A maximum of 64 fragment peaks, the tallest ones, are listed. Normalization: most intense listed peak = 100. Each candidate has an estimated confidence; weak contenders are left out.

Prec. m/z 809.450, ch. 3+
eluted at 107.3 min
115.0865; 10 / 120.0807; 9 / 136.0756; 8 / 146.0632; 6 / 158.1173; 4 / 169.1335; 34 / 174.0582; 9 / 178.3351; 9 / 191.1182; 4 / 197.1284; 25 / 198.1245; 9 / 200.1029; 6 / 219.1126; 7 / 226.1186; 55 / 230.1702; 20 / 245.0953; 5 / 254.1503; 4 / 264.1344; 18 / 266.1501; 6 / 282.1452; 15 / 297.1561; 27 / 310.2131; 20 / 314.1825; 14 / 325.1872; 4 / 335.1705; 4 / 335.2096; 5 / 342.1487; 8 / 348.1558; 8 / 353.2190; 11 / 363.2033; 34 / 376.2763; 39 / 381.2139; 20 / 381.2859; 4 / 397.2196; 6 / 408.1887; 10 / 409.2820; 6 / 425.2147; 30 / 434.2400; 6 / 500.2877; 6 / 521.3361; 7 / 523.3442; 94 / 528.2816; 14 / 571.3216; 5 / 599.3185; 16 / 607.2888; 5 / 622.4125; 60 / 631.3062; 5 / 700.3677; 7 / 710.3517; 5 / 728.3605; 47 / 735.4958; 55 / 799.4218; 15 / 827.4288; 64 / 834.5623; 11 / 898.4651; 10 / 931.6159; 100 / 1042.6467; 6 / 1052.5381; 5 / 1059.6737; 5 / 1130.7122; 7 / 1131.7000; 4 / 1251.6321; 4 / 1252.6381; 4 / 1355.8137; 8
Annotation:
* 376.2763 = y1 +K[+229.1629]
* 523.3442 = y2 +F
* 622.4125 = y3 +V
* 735.4958 = y4 +L
* 834.5623 = y5 +V
* 931.6159 = y6 +P
* 1059.6737 = y7 +Q
* 1130.7122 = y8 +A
* 1355.8137 = y10 +PQ
* 174.0582 = b1 +[+42.0106]-M
* 245.0953 = b2 +A
* 342.1487 = b3 +P
* 1042.6467 = y7-NH3
* 607.2888 = b6-H2O
* 146.0632 = a1
* 264.1344 = PPS-H2O internal
* 266.1501 = APP internal
* 282.1452 = PPS internal
* 297.1561 = PQA internal
* 310.2131 = PVL internal
* 325.1872 = VPQ internal
* 348.1558 = FAE internal
* 381.2139 = PPSV internal
* 409.2820 = PVLV internal
* 425.2147 = PQAQ internal
* 528.2816 = PPSVF internal
* 599.3185 = PPSVFA internal
* 631.3062 = PSVFAE internal
* 120.0807 = immonium F
* 230.1702 = tag ion
Interpretation: [+42.0106]-MAPPSVFAEVPQAQPVLVFK[+229.1629] 0.99
Modifications: acetylation on the N-terminus and a TMT 6/10/11-plex tag on K20; Chemical formula: C112[13C]4H181N24[15N]O29S; Theoretical neutral mass: 2425.3282 Da; Bonds covered: 12 of 19; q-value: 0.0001; Taxon: Homo sapiens; Precursor neutral mass: 2425.328 Da

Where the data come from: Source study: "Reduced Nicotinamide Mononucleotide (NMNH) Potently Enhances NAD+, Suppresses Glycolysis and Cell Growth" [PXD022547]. The biological source of the sample is Homo sapiens. Sample conditions: material: cultured cells. Proteolytic enzyme: trypsin. Fragmentation: HCD; instrument: Orbitrap Fusion Lumos.